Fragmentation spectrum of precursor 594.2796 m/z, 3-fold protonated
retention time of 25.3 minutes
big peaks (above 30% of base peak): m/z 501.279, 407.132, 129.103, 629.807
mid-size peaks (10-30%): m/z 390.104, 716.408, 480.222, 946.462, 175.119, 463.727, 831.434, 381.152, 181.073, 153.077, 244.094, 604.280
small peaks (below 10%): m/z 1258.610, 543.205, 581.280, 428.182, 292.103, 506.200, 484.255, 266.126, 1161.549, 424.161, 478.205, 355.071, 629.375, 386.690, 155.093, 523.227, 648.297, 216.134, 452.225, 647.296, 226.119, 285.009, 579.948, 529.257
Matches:
1) [+43.0058]-HQDVPSQDDSKPTQR [99%]
Mass error: +1.9 ppm
Explained intensity: 64%
Protein: L-aminoadipate-semialdehyde dehydrogenase-phosphopantetheinyl transferase (AASDHPPT, Q9NRN7)
Residues: 253-267
Matched peaks: 501.28 = y4+ | 407.13 = b3-NH3+ | 629.81 = y11++ | 716.41 = y6+ | 946.46 = y8+ | 175.12 = y1+ | 831.43 = y7+ | 181.07 = b1+ | 153.08 = a1+ | 244.09 = internal QD | 1258.61 = y11+ | 543.21 = internal PSQDD | 581.28 = y10++ | 428.18 = internal PSQD | 292.10 = b2-NH3+ | 506.20 = b4-NH3+ | 484.26 = y4-NH3+ | 1161.55 = y10+ | 424.16 = b3+ | 629.38 = y5+ | 523.23 = b4+ | 216.13 = internal SK

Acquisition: The sample derives from Homo sapiens. The study proposes a Null-Test strategy based on random matching to check whether peptide identification algorithms in shotgun proteomics tend to make mistakes or over-fit, validating target-decoy FDR estimation. A single human shotgun proteomics run is provided as test data. Conditions of this sample: method: shotgun proteomics, Q Exactive. The digest was prepared with trypsin. Peptides were fragmented with HCD.